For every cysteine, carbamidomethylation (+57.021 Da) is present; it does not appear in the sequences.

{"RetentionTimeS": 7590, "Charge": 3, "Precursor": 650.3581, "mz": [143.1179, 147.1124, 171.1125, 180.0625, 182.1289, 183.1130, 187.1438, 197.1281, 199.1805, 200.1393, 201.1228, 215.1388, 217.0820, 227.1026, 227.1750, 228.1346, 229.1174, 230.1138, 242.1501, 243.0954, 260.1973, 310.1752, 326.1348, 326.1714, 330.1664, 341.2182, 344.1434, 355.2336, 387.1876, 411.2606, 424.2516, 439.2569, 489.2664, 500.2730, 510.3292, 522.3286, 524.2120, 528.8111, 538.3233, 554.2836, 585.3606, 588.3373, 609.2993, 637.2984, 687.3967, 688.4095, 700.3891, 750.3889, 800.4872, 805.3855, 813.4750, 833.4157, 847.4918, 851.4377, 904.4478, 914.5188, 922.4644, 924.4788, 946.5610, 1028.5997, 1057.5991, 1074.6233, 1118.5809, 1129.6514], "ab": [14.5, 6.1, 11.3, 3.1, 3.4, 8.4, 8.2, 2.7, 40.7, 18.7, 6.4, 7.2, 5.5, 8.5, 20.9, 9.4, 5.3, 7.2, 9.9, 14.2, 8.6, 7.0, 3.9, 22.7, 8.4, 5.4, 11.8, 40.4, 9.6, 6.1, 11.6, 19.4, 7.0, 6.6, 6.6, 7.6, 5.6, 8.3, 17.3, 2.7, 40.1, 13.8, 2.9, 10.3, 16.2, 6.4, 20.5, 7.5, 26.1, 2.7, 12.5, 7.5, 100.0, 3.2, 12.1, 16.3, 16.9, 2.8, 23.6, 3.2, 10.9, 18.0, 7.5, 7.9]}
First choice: VN[Deamidated]GDHLITALTIDPEVLK
Confidence in the match: 0.95
Molecular formula: C87H145N21O29
Theoretical neutral mass: 1948.0517 Da
Precursor mass error: +0.4 ppm
Explained intensity: 28%
Bonds covered: 11 of 17
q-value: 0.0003
Precursor neutral mass: 1948.052 Da
Explained peaks:
- 147.1124: y1
- 260.1973: y2
- 585.3606: y5
- 700.3891: y6
- 813.4750: y7
- 914.5188: y8
- 524.2120: b5
- 637.2984: b6
- 750.3889: b7
- 851.4377: b8
- 922.4644: b9
- 833.4157: b8-H2O
- 904.4478: b9-H2O
- 1118.5809: b11-H2O
- 609.2993: a6
- 326.1714: int IDP
- 330.1664: int TID
- 439.2569: int PEVL

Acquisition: Protease used: trypsin. The peptide ions were fragmented by HCD.